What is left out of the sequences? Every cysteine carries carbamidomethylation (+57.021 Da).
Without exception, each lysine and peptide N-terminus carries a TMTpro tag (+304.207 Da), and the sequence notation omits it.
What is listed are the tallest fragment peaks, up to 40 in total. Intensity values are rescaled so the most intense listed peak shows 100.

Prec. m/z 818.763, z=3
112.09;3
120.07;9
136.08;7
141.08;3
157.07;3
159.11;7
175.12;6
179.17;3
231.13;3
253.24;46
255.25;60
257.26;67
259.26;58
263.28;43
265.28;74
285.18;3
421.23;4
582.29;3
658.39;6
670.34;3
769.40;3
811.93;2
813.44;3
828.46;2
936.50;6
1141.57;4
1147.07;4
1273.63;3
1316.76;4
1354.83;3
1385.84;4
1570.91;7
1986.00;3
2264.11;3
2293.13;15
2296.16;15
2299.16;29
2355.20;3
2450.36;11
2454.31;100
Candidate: YDSVSVFNGAVSDDSKR (highly likely)
Share of listed intensity explained: 5%
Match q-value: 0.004
Neutral mass: 2453.267 Da
Stretches of unproven order: Y1-D2, S5-G9, A10-K16
Peaks accounted for:
112.09	R-NH3 immonium
136.08	Y immonium
175.12	y1
670.34	b3
769.40	b4
936.50	y15 2+
1273.63	b9

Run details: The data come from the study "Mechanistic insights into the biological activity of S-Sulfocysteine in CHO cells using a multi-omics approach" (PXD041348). Sample organism: Cricetulus griseus. Experimental condition: run type: fraction series; strain: CHO-K1 GS; material: cells; extract: tryptic peptides, high pH reversed-phase fraction; fraction: fraction 3. enzyme=trypsin. The instrument in this experiment was timsTOF Pro.